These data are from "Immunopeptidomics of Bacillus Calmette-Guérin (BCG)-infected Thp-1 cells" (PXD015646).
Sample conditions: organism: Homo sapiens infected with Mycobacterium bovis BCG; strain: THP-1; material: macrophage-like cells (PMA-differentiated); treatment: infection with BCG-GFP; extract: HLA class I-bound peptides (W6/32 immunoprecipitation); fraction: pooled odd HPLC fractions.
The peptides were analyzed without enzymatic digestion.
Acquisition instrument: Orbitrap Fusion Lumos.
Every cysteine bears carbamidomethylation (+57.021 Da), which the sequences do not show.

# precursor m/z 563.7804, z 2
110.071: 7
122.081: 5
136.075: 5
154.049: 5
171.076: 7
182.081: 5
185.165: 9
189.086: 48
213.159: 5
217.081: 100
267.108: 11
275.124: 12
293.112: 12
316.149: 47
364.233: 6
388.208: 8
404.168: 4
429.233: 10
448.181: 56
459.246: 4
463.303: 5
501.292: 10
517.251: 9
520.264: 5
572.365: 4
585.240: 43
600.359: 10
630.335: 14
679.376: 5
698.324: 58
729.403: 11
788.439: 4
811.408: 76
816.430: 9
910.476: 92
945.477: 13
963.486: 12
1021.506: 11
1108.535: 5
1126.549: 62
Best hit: SEVILHHEY (very strong)
Modified residues: none | Intensity explained: 91% | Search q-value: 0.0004 | Order not shown by the fragments: none
Peak assignments:
* 217.081 = b2
* 910.476 = y7
* 811.408 = y6
* 1126.549 = p
* 698.324 = y5
* 448.181 = y3
* 189.086 = a2
* 316.149 = b3
* 585.240 = y4
* 945.477 = b8
* 275.124 = HH internal
* 293.112 = y2-H2O
* 1021.506 = y8-H2O
* 267.108 = HE internal
* 429.233 = b4
* 501.292 = ILHH internal
* 185.165 = VI-CO internal
* 816.430 = b7
* 517.251 = LHHE internal
* 388.208 = LHH internal
* 110.071 = imm. H
* 364.233 = ILH internal
* 136.075 = imm. Y
* 213.159 = VI internal
* 463.303 = VILH internal
* 520.264 = y8^2+
* 182.081 = y1
* 679.376 = b6
* 404.168 = HHE internal
* 788.439 = a7